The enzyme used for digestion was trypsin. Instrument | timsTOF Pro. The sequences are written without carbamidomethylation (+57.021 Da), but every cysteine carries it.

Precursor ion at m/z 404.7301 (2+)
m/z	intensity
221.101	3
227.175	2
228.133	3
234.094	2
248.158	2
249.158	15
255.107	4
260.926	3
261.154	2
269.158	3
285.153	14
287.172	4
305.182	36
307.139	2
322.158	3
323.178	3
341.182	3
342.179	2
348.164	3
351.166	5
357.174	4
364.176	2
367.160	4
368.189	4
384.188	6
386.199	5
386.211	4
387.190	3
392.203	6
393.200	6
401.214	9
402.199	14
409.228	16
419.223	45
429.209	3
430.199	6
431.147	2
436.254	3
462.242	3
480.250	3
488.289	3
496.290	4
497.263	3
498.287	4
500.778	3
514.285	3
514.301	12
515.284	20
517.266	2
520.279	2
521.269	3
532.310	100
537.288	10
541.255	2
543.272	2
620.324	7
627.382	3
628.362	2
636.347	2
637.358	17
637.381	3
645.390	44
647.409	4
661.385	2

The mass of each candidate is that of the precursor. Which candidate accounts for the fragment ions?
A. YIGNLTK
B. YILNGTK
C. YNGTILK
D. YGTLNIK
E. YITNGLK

Candidate B.

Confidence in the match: 99%
Explained peaks: 532.310 [y(5)] | 419.223 [y(4)] | 645.390 [y(6)] | 305.182 [y(3)] | 515.284 [y(5)-NH3] | 249.158 [a(2)] | 285.153 [internal-LNG] | 402.199 [y(4)-NH3] | 514.301 [y(5)-H2O] | 401.214 [y(4)-H2O] | 386.199 [internal-LNGT] | 287.172 [y(3)-H2O] | 627.382 [y(6)-H2O] | 228.133 [internal-LN] | 227.175 [internal-IL] | 628.362 [y(6)-NH3] | 248.158 [y(2)]